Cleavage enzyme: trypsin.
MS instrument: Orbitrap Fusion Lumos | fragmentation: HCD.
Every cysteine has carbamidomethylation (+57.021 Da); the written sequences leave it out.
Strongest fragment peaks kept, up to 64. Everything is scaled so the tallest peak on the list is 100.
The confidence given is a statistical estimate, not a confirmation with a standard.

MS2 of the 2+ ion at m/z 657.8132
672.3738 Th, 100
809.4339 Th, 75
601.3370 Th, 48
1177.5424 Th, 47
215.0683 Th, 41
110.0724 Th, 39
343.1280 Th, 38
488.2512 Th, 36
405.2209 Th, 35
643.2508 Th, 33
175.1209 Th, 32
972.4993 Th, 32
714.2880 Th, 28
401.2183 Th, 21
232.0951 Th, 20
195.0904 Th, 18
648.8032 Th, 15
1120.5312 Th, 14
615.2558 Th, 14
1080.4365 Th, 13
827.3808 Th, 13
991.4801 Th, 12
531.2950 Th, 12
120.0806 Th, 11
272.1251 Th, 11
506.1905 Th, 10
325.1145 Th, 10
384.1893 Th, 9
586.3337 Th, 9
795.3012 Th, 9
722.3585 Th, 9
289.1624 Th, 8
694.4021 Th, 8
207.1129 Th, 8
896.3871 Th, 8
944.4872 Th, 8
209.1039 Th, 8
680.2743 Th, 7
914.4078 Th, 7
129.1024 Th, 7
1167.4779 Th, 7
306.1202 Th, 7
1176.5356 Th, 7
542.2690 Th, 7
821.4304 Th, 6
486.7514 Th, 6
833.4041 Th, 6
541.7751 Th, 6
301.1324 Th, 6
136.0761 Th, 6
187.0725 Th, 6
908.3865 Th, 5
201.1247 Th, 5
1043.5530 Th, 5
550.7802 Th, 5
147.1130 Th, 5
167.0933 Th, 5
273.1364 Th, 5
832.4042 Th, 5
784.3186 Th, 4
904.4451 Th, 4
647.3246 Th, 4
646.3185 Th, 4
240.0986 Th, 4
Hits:
  [Formyl]-GEQYHALSPER (85%)
Modifications: formylation on the N-terminus; Bond coverage: 8 of 10; Precursor neutral mass: 1313.612 Da; Order not shown by the fragments: G1-E2, P9-E10
Annotated peaks: 110.0724 [imm H]; 136.0761 [imm Y]; 175.1209 [y1]; 187.0725 [a2]; 201.1247 [internal LS]; 209.1039 [internal HA]; 215.0683 [b2]; 273.1364 [internal YH-CO]; 301.1324 [internal YH]; 325.1145 [b3-H2O]; 343.1280 [b3]; 384.1893 [y3-NH3]; 401.2183 [y3]; 405.2209 [y7^2+]; 486.7514 [y8^2+]; 488.2512 [y4]; 506.1905 [b4]; 541.7751 [y9-H2O^2+]; 542.2690 [y9-NH3^2+]; 550.7802 [y9^2+]; 601.3370 [y5]; 615.2558 [a5]; 643.2508 [b5]; 648.8032 [precursor-H2O^2+]; 672.3738 [y6]; 714.2880 [b6]; 809.4339 [y7]; 827.3808 [b7]; 914.4078 [b8]; 972.4993 [y8]